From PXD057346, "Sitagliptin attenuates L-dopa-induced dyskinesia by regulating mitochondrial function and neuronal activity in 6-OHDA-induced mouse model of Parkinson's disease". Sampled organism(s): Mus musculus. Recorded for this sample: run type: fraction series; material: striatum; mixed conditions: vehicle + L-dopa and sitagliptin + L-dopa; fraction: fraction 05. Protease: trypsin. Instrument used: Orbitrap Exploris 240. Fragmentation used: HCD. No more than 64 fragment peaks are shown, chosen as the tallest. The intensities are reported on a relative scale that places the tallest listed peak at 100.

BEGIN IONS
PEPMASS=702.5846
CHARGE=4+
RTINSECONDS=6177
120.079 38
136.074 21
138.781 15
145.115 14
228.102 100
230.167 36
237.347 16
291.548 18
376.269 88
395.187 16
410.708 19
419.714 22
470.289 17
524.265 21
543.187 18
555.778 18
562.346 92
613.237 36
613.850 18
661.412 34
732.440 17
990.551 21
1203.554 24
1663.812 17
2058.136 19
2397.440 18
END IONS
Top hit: (tmt)-FM(ox)VQSM(ox)FAPPDTSDMEAVWK(tmt) [85%]; something unlisted [15%]
Modified residues: a TMT 6/10/11-plex tag on the N-terminus, oxidation on M2, oxidation on M6 and a TMT 6/10/11-plex tag on K20 | Molecular formula: C120[13C]8H193N25[15N]2O37S3 | Error: -11.7 ppm | Bonds covered: 5 of 19 | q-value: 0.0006 | Protein match: Vesicle-associated membrane protein-associated protein B (Vapb, Q9QY76) | Protein positions: 88-107
Ion assignments:
562.346: y2
376.269: y1
120.079: F immonium
230.167: tag ion
613.237: internal PPDTSD
661.412: y3
1203.554: b8
524.265: b2